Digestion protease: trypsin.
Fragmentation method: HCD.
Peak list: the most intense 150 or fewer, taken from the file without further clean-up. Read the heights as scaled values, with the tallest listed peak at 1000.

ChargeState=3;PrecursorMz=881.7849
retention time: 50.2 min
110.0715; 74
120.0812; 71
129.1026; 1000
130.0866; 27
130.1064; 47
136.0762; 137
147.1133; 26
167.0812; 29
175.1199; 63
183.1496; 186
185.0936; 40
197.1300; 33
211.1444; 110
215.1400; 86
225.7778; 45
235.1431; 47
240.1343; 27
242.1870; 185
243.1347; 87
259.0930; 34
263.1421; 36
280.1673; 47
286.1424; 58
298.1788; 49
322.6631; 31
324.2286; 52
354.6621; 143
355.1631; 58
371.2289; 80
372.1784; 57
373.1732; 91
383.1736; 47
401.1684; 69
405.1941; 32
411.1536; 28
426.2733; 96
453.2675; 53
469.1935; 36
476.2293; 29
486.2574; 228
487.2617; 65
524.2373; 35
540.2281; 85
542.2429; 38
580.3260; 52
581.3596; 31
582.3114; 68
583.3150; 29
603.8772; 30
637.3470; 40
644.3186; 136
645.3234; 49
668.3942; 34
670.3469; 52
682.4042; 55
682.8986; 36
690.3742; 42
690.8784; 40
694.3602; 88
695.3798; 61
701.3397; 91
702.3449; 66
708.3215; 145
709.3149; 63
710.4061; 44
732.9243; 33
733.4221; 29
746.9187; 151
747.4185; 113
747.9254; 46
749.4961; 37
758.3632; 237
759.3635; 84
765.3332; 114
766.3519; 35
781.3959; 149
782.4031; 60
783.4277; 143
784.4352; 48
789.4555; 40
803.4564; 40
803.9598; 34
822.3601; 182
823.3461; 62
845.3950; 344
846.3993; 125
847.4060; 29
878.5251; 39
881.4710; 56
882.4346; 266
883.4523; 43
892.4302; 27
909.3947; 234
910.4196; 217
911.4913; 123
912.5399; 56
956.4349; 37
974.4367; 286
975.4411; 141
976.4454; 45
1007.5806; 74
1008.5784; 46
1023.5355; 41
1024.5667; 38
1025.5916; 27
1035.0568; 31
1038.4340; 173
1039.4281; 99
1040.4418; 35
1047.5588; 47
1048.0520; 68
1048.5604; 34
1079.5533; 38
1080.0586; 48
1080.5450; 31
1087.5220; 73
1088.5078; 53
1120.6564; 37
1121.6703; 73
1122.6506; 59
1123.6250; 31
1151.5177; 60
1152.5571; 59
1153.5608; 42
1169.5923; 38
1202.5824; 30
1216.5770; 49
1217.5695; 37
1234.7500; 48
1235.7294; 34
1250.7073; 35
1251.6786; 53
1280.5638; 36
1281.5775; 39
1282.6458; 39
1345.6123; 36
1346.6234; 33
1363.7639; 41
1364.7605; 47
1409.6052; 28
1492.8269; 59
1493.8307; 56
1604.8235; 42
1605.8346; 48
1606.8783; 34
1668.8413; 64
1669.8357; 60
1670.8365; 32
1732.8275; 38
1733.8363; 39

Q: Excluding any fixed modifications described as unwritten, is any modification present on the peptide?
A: Yes. Modification(s): oxidation on M22 and oxidation on M23.

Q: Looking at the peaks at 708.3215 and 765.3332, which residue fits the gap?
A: The step is 57.0117; glycine (G) has residue mass 57.0215 and matches it.

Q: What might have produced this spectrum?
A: IKEDPSLKPILEEIESGGPAAM(+15.99)M(+15.99)R
Estimated confidence: secure

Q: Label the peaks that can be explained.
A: 175.1199 (y1), 240.1343 (internal PAA), 242.1870 (b2), 280.1673 (internal PSL-H2O), 298.1788 (internal PSL), 322.6631 (y6-CH4SO^2), 324.2286 (internal PIL), 354.6621 (y6^2), 355.1631 (internal KED-H2O), 371.2289 (b3), 372.1784 (internal LEE), 373.1732 (internal KED), 383.1736 (y7^2), 405.1941 (y3-CH4SO), 426.2733 (internal PSLK), 469.1935 (y3), 476.2293 (y4-CH4SO), 486.2574 (b4), 487.2617 (b4 isotope), 540.2281 (y4), 582.3114 (internal PILEE), 583.3150 (internal PILEE isotope), 644.3186 (y6-CH4SO), 645.3234 (y6-CH4SO isotope), 670.3469 (b6), 682.4042 (b12^2), 701.3397 (y7-CH4SO), 702.3449 (y7-CH4SO isotope), 708.3215 (y6), 746.9187 (b13^2), 747.4185 (b13^2 isotope), 747.9254 (b13^2 2nd isotope), 758.3632 (y8-CH4SO), 759.3635 (y8-CH4SO isotope), 765.3332 (y7), 783.4277 (b7), 784.4352 (b7 isotope), 803.4564 (b14^2), 803.9598 (b14^2 isotope), 822.3601 (y8), 845.3950 (y9-CH4SO), 846.3993 (y9-CH4SO isotope), 847.4060 (y9-CH4SO 2nd isotope), 909.3947 (y9), 911.4913 (b16^2), 974.4367 (y10-CH4SO), 975.4411 (y10-CH4SO isotope), 976.4454 (y10-CH4SO 2nd isotope), 1038.4340 (y10), 1039.4281 (y10 isotope), 1079.5533 (y20^2), 1080.0586 (y20^2 isotope), 1087.5220 (y11-CH4SO), 1121.6703 (b10), 1151.5177 (y11), 1234.7500 (b11), 1280.5638 (y12), 1281.5775 (y12 isotope), 1345.6123 (y13-CH4SO), 1346.6234 (y13-CH4SO isotope), 1363.7639 (b12), 1364.7605 (b12 isotope), 1409.6052 (y13), 1492.8269 (b13), 1493.8307 (b13 isotope), 1732.8275 (y16), 1733.8363 (y16 isotope)

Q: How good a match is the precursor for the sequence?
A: The theoretical m/z is 881.7838, which gives an error of +1.3 ppm.

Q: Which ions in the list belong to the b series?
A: b2, b3, b4, b6, b7, b10, b11, b12, b13, b14 and b16.

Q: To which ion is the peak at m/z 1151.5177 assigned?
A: The annotation at m/z 1151.5177 is y11, which stands for the last 11 residues (IESGGPAAMMR), charge 1+.

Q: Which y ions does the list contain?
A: y1, y3, y4, y6, y7, y8, y9, y10, y11, y12, y13, y16 and y20.